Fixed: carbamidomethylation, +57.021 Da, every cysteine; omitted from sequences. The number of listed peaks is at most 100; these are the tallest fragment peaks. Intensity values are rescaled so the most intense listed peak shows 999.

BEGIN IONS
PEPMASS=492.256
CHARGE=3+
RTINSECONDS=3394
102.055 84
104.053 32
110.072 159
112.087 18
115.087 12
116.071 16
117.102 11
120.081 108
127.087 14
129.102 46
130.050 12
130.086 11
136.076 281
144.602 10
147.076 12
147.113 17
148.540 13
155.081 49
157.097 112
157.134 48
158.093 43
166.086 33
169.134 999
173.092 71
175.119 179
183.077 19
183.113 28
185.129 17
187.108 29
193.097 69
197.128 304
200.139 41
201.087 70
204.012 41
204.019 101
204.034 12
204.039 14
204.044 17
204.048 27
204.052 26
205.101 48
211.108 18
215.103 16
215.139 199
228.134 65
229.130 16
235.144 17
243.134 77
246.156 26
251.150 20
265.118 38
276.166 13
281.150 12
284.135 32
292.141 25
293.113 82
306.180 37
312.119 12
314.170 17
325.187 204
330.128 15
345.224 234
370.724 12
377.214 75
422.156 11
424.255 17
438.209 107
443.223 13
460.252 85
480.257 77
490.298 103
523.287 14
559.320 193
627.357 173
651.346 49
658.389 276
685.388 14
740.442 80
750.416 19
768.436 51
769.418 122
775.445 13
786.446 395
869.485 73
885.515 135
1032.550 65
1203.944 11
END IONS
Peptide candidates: {"IEAEYEIHITTR": "99%"}
Modified residues: none | Calculated monoisotopic mass: 1473.7464 Da | Observed mass: 1473.746 Da | Residues the ladder does not order: I1-E2
Peak annotations: y(1)+ 175.119, y(2)+ 276.166, y(3)+ 377.214, y(4)+ 490.298, y(5)+ 627.357, y(6)+ 740.442, y(6)++ 370.724, y(7)+ 869.485, y(8)+ 1032.550, b(2)+ 243.134, b(3)+ 314.170, y(1)-NH3+ 158.093, a(2)+ 215.139, internal EAE-H2O 312.119, internal EAE 330.128, internal EYE 422.156, immonium E 102.055, immonium H 110.072, immonium R-NH3 112.087, immonium Y 136.076

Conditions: enzyme=trypsin. Note that the instrument was Q Exactive.